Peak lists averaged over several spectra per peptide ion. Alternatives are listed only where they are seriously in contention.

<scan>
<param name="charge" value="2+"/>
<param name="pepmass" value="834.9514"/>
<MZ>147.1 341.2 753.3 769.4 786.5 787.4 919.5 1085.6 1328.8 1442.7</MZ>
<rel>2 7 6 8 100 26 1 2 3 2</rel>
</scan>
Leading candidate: LLNENN[+0.9840]ALPPLANFK
ID confidence: 60%
Could also be: LLNENNALPPLAN[+0.9840]FK - 15%; LLNEN[+0.9840]NALPPLANFK - 15%
These differ only in where the modification sits.
From protein: Phosphoethanolamine transferase EptC (eptC, P0CB39)
Explained peaks, assuming the first:
| m/z | ion |
|---|---|
| 147.1 | y1 |
| 341.2 | b3 |
| 753.3 | b7-NH3 |
| 786.5 | y7 |
| 787.4 | y7 isotope |
| 1085.6 | y10 |
| 1328.8 | y12 |
| 1442.7 | y13 |

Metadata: The sample is from Escherichia coli. Frag. method: HCD. Fragment tolerance: 0.5 m/z.